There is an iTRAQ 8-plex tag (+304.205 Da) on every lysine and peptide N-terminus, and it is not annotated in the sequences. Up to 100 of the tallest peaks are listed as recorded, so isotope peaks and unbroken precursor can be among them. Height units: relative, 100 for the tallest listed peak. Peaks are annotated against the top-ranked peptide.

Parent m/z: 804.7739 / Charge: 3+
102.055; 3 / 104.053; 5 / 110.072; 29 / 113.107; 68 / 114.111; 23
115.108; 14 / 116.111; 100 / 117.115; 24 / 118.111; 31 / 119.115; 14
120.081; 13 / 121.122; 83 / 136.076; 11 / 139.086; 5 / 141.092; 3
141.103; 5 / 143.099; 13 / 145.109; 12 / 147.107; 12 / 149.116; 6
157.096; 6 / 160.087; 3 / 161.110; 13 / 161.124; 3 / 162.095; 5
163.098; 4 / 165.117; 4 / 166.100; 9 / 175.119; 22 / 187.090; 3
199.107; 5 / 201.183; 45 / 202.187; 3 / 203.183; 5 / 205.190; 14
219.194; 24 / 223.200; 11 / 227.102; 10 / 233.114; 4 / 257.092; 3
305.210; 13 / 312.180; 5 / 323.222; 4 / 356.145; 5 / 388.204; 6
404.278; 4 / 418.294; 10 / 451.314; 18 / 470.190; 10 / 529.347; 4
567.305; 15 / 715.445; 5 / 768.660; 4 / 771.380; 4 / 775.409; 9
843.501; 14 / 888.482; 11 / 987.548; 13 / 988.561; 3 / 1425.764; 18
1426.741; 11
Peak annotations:
mz,ion
175.119,y1 +R
529.347,y5
715.445,y7 +SV
843.501,y8 +Q
1425.764,y13
567.305,b2 +FD
775.409,b4 +HA
388.204,b4^2+
888.482,b5 +L
987.548,b6 +V
356.145,PEE internal
470.190,PEEN internal
102.055,imm E
110.072,imm H
305.210,whole tag
113.107,reporter ion
114.111,reporter ion
115.108,reporter ion
116.111,reporter ion
117.115,reporter ion
118.111,reporter ion
119.115,reporter ion
121.122,reporter ion
Top candidate: FDHALVPEENIQSVIGALR [0.90]
Calculated monoisotopic mass: 2411.3116 Da
Share of listed intensity explained: 62%
Measured neutral mass: 2411.300 Da

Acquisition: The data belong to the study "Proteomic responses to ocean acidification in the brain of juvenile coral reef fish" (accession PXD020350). The sample originates from Acanthochromis polyacanthus. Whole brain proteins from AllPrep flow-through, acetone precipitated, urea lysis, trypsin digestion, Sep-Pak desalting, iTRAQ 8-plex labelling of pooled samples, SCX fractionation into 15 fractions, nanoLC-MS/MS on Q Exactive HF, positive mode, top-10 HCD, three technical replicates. Sample conditions: material: whole brain; time: juvenile, 5 weeks old; extract: protein, tryptic peptides, SCX fractionated; mixed channels: control and elevated CO2 (short-term, long-term, inter-generational) for sensitive and tolerant parental phenotypes. The digestion used trypsin. For these measurements the instrument was Q Exactive HF.